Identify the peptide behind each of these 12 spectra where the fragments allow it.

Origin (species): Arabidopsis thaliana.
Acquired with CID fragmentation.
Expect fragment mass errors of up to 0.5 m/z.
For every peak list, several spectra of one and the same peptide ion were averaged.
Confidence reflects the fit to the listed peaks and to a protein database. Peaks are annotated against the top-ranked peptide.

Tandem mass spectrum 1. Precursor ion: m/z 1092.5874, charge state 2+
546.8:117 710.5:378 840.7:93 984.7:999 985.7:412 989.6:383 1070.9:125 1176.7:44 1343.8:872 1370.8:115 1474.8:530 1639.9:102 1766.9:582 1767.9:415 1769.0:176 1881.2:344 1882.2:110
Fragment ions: {"984.7": "y9", "1343.8": "y12", "1474.8": "y13", "1766.9": "y15", "710.5": "b3", "1370.8": "b9", "985.7": "y9 13C", "1767.9": "y15 13C"}
Assignment: [iTRAQ8plex]-IEYMFPDAVEVQALVR (90%)
Modified residues: an iTRAQ 8-plex tag on the N-terminus

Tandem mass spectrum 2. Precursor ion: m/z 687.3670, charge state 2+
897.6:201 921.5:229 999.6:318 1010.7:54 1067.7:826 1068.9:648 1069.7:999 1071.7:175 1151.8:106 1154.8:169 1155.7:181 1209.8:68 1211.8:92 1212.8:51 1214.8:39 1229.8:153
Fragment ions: none
Assignment: [iTRAQ8plex]-AVGNWFYGR (60%); or none of these (40%)

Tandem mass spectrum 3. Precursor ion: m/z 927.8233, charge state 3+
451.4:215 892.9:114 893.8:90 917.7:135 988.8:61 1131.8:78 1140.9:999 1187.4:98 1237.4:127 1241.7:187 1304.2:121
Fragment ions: {"892.9": "b14(2+)", "1140.9": "b18(2+)", "1304.2": "b21(2+)", "1241.7": "y10-H2O", "1131.8": "b18-H2O(2+)"}
Assignment: [iTRAQ8plex]-TAPASAPFQFTVFDFYNAILTR (60%); or none of these (40%)

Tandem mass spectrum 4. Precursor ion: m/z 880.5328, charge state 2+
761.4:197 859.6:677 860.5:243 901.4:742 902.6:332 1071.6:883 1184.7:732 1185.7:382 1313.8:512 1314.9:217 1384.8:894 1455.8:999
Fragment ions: {"901.4": "y8", "1071.6": "y10", "1184.7": "y11", "1313.8": "y12", "1384.8": "y13", "859.6": "b6", "1455.8": "b12-NH3", "860.5": "b6 13C", "902.6": "y8 13C", "1185.7": "y11 13C", "1314.9": "y12 13C"}
Assignment: [iTRAQ8plex]-AAELAVSTLQALLR (90%)
Modified residues: an iTRAQ 8-plex tag on the N-terminus

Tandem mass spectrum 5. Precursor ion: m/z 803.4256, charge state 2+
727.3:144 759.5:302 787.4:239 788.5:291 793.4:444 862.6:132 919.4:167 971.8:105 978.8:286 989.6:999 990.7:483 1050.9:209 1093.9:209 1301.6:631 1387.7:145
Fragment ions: {"989.6": "b6", "990.7": "b6 13C"}
Assignment: [iTRAQ8plex]-GLNVWDGFTHR (60%); or none of these (40%)

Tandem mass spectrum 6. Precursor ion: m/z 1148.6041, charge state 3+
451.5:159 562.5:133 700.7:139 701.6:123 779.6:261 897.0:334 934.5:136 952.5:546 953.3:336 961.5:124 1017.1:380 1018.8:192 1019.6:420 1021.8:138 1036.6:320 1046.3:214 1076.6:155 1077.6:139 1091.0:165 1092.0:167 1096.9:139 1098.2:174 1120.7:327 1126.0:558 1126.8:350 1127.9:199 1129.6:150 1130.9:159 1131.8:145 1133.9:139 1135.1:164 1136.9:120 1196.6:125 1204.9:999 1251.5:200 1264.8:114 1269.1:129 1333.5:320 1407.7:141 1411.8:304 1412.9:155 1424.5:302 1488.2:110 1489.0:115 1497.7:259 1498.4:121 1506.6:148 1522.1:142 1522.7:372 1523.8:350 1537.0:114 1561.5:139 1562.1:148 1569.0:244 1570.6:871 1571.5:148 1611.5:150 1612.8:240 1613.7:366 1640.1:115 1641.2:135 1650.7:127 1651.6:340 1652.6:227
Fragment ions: {"451.5": "y1", "779.6": "y4", "1036.6": "y6", "1264.8": "y8", "1411.8": "y9", "897.0": "y12(2+)", "961.5": "y13(2+)", "1096.9": "y16(2+)", "952.5": "b6", "1251.5": "b9", "1407.7": "b11", "1522.7": "b12", "1651.6": "b13", "1017.1": "b16(2+)", "1091.0": "b17(2+)", "1204.9": "b19(2+)", "1269.1": "b20(2+)", "1333.5": "b21(2+)", "1497.7": "b24(2+)", "934.5": "b6-H2O", "1488.2": "b24-H2O(2+)", "953.3": "b6 13C", "1412.9": "y9 13C", "1523.8": "b12 13C", "1652.6": "b13 13C"}
Assignment: [iTRAQ8plex]-SSLC[Carbamidomethyl]TVSVLGVDEPFHFLDQESIQK[iTRAQ8plex] (90%)
Modified residues: an iTRAQ 8-plex tag on the N-terminus, carbamidomethylation on C4 and an iTRAQ 8-plex tag on K25

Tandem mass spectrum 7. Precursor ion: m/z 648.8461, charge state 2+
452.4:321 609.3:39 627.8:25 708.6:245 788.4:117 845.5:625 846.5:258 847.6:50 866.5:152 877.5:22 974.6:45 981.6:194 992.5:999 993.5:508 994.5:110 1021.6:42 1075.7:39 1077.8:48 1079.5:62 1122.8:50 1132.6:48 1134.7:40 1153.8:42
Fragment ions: {"788.4": "y8", "845.5": "y9", "452.4": "b1", "1122.8": "b9", "609.3": "a4", "846.5": "y9 13C"}
Assignment: [iTRAQ8plex]-FGGAIDDAAR (90%)
Modified residues: an iTRAQ 8-plex tag on the N-terminus

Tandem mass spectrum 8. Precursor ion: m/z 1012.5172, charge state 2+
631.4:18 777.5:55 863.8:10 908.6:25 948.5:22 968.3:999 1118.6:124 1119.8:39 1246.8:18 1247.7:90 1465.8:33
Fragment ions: {"777.5": "y8", "631.4": "b4", "948.5": "b7", "1118.6": "b9", "1247.7": "b10", "1119.8": "b9 13C"}
Assignment: [iTRAQ8plex]-GVVATTDAVEGC[Carbamidomethyl]TGVNVA (60%); or none of these (40%)

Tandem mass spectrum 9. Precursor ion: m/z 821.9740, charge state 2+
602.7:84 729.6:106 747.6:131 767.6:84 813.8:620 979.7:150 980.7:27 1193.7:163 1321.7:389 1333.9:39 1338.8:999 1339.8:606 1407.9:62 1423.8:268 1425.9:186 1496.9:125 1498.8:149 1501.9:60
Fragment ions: {"747.6": "b5", "1193.7": "y9-NH3", "729.6": "b5-H2O"}
Assignment: [iTRAQ8plex]-QAVGSVMTNK[iTRAQ8plex] (60%); or none of these (40%)

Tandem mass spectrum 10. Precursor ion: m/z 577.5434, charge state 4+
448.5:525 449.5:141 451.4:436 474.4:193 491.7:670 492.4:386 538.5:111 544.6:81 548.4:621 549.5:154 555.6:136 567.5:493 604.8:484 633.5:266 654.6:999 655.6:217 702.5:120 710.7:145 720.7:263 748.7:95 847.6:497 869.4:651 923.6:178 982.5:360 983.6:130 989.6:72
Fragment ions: {"869.4": "b6", "982.5": "b7", "633.5": "b10(2+)", "474.4": "y4-H2O or y13-H2O(3+)", "492.4": "y4 or a3", "983.6": "b7 13C"}
Assignment: [iTRAQ8plex]-ASGDYAIVIAHNPDSDTTR (60%); or none of these (40%)

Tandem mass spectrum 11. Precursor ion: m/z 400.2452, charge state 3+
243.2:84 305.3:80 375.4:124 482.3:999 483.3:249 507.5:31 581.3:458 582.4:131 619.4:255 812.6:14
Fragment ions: {"482.3": "y4", "581.3": "y5", "812.6": "b5-H2O", "483.3": "y4 13C", "582.4": "y5 13C"}
Assignment: [iTRAQ8plex]-ALEVIHGR (90%)
Modified residues: an iTRAQ 8-plex tag on the N-terminus

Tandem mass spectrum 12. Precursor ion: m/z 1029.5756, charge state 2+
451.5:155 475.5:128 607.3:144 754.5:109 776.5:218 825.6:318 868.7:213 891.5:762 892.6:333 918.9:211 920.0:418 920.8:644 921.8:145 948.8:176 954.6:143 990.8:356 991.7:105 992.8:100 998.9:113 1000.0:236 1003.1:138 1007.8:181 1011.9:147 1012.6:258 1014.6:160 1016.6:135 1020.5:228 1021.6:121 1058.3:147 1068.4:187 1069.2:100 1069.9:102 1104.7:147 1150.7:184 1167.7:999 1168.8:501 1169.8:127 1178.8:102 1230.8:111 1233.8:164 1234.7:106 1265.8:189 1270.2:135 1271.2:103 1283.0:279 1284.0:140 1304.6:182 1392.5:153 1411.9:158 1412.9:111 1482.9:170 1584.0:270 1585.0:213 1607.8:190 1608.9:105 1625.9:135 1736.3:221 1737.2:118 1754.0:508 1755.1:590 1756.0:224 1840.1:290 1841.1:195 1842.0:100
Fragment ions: {"754.5": "y3", "825.6": "y4", "954.6": "y5", "1167.7": "y7", "1411.9": "y9", "1482.9": "y10", "475.5": "b2", "776.5": "b5", "891.5": "b6", "1104.7": "b8", "1304.6": "b10", "1607.8": "b12", "1150.7": "y7-NH3", "1020.5": "precursor-H2O(2+)", "892.6": "b6 13C", "1168.8": "y7 13C", "1412.9": "y9 13C", "1608.9": "b12 13C"}
Assignment: [iTRAQ8plex]-GLTAEDVNEAFRK[iTRAQ8plex] (99%)
Modified residues: an iTRAQ 8-plex tag on the N-terminus and an iTRAQ 8-plex tag on K13